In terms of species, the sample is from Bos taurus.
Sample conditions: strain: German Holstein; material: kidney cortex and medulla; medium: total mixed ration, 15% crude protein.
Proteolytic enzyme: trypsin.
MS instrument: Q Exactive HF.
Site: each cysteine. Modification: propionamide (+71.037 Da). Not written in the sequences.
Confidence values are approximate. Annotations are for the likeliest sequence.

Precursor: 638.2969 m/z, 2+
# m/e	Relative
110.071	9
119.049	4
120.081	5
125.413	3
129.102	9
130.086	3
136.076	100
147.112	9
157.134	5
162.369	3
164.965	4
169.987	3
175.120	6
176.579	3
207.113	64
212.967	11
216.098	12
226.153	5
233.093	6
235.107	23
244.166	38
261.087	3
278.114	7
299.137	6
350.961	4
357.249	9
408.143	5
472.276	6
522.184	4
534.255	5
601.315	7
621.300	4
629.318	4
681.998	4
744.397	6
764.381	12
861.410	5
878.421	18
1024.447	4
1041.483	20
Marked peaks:
129.102,y1-H2O
130.086,y1-NH3
136.076,Imm-Y
147.112,y1
207.113,a2
226.153,y2-H2O
235.107,b2
244.166,y2
278.114,int. YN
357.249,y3
472.276,y4
522.184,int. NYED
601.315,y5
764.381,y6
878.421,y7
1024.447,y8-NH3
1041.483,y8
Call: AYYNYEDLPK 0.99
Chemical formula: C60H82N12O19
Precursor mass error: -2.1 ppm
Matched intensity: 73%
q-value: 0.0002
From protein: ACOT2 protein (ACOT2, A6QQA9)
Residues: 232-241
Observed mass: 1274.579 Da
Cleavage: one end was not made by the enzyme